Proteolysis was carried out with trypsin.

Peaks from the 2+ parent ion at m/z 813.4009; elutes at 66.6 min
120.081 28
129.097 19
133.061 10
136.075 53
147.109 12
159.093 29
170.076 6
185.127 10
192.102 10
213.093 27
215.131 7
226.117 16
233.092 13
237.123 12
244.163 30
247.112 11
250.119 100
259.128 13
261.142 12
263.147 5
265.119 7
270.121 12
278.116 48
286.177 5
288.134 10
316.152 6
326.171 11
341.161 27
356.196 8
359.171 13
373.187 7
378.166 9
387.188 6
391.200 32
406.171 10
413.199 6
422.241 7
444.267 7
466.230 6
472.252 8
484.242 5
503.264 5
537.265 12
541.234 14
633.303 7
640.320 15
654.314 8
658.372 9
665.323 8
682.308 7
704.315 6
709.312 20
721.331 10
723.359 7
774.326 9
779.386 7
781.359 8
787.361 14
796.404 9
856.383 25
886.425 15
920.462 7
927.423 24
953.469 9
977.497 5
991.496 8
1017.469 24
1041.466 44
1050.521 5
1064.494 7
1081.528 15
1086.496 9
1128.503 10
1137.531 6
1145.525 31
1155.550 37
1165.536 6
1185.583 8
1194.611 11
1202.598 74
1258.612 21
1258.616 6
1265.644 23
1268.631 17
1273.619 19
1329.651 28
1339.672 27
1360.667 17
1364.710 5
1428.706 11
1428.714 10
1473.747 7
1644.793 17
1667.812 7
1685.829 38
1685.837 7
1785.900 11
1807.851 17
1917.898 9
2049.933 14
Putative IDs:
1) WTALLNAFGDFENK (99%)
Modified residues: none
Mass error: -0.8 ppm
Bonds covered: 8 of 13
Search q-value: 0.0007
Neutral mass: 1624.787 Da
Annotated peaks:
537.265 → y4
709.312 → y6
856.383 → y7
927.423 → y8
1041.466 → y9
288.134 → b2
359.171 → b3
472.252 → b4
1137.531 → y10-NH3
270.121 → b2-H2O
341.161 → b3-H2O
120.081 → imm F
159.093 → imm W
Further peaks fit a co-eluting peptide: NYINQYSEVAIQMVM[Oxidation]HMQPK [z=3] - b2 278.116, b3 391.200, y4 503.264, b5 633.303, y5 640.320, y6 787.361, y7 886.425, y8 1017.469, y9 1145.525, y10 1258.612, y11 1329.651, y12 1428.714, y14 1644.793, y15 1807.851